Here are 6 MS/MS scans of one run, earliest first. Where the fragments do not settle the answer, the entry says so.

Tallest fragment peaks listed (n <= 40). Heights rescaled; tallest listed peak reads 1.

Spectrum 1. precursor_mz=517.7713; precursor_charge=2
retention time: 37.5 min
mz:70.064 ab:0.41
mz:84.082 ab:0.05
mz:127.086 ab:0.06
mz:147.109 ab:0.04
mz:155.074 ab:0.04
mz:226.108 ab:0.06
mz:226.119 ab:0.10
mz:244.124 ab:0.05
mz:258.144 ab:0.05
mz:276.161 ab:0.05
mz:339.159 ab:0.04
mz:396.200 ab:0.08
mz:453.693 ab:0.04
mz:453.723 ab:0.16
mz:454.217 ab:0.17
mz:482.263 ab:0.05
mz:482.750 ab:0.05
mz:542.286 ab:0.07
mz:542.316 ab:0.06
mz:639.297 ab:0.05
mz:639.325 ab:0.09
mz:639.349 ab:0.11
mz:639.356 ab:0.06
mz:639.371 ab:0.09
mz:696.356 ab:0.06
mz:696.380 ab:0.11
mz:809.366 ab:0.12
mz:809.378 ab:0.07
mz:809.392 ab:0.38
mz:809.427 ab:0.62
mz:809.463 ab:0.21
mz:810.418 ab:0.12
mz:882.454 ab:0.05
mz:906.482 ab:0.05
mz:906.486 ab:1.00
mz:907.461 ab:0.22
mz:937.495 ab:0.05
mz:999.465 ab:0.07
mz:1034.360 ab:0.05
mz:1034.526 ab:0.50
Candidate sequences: unknown
Observed mass: 1033.528 Da

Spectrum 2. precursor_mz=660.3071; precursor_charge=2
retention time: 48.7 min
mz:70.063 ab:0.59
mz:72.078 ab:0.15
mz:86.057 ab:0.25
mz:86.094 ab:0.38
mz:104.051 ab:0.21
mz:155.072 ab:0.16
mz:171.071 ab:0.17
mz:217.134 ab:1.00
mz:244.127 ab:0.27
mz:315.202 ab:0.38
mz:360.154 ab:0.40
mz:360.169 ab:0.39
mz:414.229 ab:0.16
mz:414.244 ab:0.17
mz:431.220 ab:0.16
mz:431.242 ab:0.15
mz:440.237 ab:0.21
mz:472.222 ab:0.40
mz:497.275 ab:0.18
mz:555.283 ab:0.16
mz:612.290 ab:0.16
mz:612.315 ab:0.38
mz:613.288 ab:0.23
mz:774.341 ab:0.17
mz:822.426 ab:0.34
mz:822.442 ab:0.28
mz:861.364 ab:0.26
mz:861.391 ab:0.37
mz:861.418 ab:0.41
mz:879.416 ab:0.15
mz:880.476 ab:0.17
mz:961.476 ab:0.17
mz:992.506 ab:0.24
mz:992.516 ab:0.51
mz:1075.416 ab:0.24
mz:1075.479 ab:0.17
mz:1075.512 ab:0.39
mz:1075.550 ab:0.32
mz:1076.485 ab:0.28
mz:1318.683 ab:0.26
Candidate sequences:
1) MIDVSSEQDPAK, 0.90
Chemical formula: C54H90N14O22S | Error: -5.9 ppm | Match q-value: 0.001 | Source protein: Amino acid ABC transporter substrate-binding protein, PAAT family (Lreu_0296, A5VI92) | Observed mass: 1318.600 Da | Residues the ladder does not order: M1-I2, S6-D9, P10-K12
Interpreted peaks:
70.063,imm P
72.078,imm V
86.094,imm L/I
104.051,imm M
217.134,a2
315.202,y3
360.154,b3
472.222,y9-NH3^2
774.341,y7
861.391,y8
1075.479,y10

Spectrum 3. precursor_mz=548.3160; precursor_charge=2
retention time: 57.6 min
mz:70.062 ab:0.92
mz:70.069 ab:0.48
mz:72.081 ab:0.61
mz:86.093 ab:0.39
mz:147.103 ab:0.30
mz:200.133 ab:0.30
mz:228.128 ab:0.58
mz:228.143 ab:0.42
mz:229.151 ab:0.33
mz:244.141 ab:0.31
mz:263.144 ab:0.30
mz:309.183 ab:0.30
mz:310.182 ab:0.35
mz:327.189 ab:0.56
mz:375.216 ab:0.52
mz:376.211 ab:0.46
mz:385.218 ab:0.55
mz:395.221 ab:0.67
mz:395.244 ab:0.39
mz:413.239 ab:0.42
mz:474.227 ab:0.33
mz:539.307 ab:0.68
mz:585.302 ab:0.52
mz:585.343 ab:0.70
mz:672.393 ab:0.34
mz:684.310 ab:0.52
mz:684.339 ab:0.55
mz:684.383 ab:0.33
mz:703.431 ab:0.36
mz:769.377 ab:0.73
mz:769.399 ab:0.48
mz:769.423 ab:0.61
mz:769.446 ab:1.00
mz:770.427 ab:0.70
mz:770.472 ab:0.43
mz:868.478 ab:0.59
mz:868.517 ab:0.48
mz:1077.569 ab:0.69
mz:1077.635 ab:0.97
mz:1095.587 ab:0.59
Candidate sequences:
1) QVVPSPLPMK, 0.99
Chemical formula: C50H86N12O13S | Error: +1.5 ppm | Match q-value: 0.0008 | Source protein: Carbamate kinase (Lreu_0426, A5VIM1) | Observed mass: 1094.617 Da | Residues the ladder does not order: Q1-V2, P6-L7, P8-K10
Interpreted peaks:
72.081,imm V
200.133,a2
228.128,b2
309.183,b3-H2O
310.182,b3-NH3
375.216,y3
376.211,y7-H2O^2
385.218,y7^2
539.307,p-H2O^2
585.343,y5
672.393,y6
703.431,b7-H2O
769.423,y7
868.478,y8

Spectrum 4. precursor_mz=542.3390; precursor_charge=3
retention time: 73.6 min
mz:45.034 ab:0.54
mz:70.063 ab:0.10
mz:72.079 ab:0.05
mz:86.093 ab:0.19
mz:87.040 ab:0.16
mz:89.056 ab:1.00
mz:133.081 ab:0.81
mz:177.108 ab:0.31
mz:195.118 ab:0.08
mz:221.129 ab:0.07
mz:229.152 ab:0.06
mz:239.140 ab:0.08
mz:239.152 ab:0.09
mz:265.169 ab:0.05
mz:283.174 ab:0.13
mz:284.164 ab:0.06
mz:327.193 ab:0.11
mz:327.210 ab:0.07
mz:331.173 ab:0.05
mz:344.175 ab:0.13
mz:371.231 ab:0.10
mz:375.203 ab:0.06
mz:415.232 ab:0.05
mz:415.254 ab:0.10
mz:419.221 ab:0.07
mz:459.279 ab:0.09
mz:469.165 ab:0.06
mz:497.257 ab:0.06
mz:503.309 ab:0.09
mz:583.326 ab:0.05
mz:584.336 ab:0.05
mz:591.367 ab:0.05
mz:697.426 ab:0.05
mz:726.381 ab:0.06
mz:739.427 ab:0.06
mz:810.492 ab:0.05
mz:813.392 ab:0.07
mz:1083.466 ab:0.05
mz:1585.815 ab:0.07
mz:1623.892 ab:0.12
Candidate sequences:
1) GLGKINNLVLALKSGK, 0.60
2) anything else, 0.40
Observed mass: 1623.995 Da
Interpreted peaks:
72.079,imm V
283.174,b6-H2O^2
503.309,b10-NH3^2
697.426,b7
810.492,b8

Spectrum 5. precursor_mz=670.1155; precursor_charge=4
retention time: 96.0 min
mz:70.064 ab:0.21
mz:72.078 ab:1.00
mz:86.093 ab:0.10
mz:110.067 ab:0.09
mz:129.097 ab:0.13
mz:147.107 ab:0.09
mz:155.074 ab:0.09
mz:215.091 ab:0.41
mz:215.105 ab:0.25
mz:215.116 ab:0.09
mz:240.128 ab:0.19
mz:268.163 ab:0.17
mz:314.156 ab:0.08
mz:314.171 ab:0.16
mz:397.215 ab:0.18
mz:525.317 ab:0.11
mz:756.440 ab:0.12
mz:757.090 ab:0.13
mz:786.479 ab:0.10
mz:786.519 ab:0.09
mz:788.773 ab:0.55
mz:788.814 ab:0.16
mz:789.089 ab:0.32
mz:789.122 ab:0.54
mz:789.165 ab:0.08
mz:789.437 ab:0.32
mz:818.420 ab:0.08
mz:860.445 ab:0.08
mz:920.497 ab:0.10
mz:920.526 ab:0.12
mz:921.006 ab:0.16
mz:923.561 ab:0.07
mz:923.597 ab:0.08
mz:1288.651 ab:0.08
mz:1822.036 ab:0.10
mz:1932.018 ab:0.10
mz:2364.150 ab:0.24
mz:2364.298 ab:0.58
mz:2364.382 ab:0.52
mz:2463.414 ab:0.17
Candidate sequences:
1) VDVPGIEKPNINLSYDHGILSVAVK, 0.90
Chemical formula: C121H197N31O37 | Error: -5.9 ppm | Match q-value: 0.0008 | Source protein: Small heat shock protein (LBCZ_2546, A0AAD1ARI3) | Observed mass: 2676.433 Da | Residues the ladder does not order: V1-D2, G5-K8, P9-L13, S14-D16, G18-V24
Interpreted peaks:
70.064,imm P
72.078,imm V
147.107,y1
215.105,b2
268.163,internal-PGI
314.171,b3
397.215,internal-PGIE
756.440,y21^3
786.519,y8
788.773,y22^3
920.497,y17^2
921.006,y17^2 isotope
923.561,y9
1288.651,y12
1822.036,y17-H2O
1932.018,b18-NH3
2364.298,y22
2463.414,y23

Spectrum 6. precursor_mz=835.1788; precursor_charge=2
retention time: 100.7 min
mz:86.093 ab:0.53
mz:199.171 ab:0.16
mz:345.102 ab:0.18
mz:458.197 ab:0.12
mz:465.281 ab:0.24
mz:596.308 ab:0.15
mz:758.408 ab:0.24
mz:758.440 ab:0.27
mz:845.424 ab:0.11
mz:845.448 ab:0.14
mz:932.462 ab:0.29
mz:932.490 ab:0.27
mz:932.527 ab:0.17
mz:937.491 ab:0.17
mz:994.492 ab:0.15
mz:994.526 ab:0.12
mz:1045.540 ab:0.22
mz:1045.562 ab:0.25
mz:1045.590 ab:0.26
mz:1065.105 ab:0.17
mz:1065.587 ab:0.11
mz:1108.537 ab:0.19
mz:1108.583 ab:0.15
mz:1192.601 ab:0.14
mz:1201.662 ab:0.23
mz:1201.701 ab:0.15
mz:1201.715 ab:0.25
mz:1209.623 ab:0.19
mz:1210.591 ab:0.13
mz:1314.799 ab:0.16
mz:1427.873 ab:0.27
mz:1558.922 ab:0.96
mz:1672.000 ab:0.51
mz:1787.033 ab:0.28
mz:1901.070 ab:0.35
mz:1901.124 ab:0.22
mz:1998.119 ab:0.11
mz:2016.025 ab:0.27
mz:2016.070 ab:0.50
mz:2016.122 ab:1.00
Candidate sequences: no reliable match
Observed mass: 1668.343 Da

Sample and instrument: The study characterizes membrane vesicles shed by Lactobacillus species and compares the protein content of purified vesicles with that of the producing cell pellets. Vesicles and pellets were harvested at 60 h from anaerobic MRS cultures in biological triplicate and analysed by shotgun proteomics. Experimental condition: organism: Lactobacillus reuteri; strain: ATCC 23272; material: membrane vesicles; time: 60 h growth; medium: MRS broth, anaerobic. The digesting enzyme was trypsin. The mass spectrometer was TripleTOF 5600.